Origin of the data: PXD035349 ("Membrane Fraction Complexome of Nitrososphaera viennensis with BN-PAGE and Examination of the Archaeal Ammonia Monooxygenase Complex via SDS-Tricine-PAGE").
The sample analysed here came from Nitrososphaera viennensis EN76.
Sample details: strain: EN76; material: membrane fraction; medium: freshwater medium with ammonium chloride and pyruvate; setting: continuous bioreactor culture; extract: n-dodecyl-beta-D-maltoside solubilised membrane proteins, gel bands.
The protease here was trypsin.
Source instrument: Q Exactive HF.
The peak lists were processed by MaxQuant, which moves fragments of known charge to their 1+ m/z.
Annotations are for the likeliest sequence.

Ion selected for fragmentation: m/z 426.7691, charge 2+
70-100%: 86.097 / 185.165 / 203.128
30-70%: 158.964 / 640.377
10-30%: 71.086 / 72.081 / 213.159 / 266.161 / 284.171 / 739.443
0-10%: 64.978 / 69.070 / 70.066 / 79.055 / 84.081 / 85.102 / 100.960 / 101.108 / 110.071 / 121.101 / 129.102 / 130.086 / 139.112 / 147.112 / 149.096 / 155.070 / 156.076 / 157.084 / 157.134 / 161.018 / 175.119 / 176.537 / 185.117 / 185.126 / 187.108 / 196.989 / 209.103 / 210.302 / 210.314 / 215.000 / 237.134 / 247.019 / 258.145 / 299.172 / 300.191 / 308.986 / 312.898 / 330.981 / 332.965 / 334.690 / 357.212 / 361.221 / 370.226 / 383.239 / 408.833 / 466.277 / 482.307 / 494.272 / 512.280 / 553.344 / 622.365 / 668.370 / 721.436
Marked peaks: imm. V at 72.08; imm. K-NH3 at 84.08; imm. L/I at 86.10; imm. K at 101.11; imm. H at 110.07; y1-H2O at 129.10; y1-NH3 at 130.09; y1 at 147.11; a2 at 185.17; internal-VS at 187.11; b2 at 213.16; internal-VH at 237.13; internal-VSA at 258.15; y2-H2O at 266.16; y2 at 284.17; b3 at 300.19; internal-VSAV at 357.21; y7-H2O(2+) at 361.22; y7(2+) at 370.23; y3 at 383.24; y4 at 482.31; y5 at 553.34; y6-H2O at 622.37; y6 at 640.38; y7-H2O at 721.44; y7 at 739.44
Best hit: IVSAVVHK [99%]
Modifications: none
Formula: C39H69N11O10
Theoretical neutral mass: 851.5229 Da
Precursor error: +0.9 ppm
Matched intensity: 62%
Bonds covered: 7 of 7
Order not shown by the fragments: none